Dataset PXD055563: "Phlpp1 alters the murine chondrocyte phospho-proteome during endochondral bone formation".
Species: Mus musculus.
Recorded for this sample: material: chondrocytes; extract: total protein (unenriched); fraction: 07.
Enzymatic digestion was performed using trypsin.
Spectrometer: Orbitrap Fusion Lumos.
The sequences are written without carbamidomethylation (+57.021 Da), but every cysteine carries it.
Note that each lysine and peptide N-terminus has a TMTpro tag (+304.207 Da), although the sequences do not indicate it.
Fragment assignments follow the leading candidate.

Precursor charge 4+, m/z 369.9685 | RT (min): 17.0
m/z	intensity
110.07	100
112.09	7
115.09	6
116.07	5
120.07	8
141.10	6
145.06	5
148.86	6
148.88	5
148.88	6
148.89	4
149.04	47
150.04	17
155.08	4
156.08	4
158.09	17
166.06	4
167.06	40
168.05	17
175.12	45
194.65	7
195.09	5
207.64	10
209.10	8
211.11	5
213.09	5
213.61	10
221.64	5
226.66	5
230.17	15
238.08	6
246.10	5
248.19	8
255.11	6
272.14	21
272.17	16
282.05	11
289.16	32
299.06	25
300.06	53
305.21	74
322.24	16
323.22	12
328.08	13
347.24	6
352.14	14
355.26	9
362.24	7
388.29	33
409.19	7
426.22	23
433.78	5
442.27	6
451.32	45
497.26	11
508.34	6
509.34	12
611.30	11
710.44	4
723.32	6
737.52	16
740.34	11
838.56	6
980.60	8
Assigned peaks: 175.12 y(1), 289.16 y(2), 426.22 y(3), 213.61 y(3)++, 497.26 y(4), 611.30 y(5), 740.34 y(6), 737.52 b(1), 433.78 b(2)++, 980.60 b(3), 158.09 y(1)-NH3, 272.14 y(2)-NH3, 409.19 y(3)-NH3, 723.32 y(6)-NH3, 838.56 a(2), 110.07 imm(H), 112.09 imm(R-NH3), 305.21 tag ion
Candidates, best first: {"KENAHNR": "confident, 99%"}
Modifications: only the fixed ones
Elemental formula: C50[13C]14H107N17[15N]4O18
Mass error: -0.3 ppm
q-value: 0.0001
From protein: Melanoma inhibitory activity protein 2 (Mia2, Q91ZV0)
Location: 1074-1080
Species: Mus musculus
Precursor neutral mass: 1475.845 Da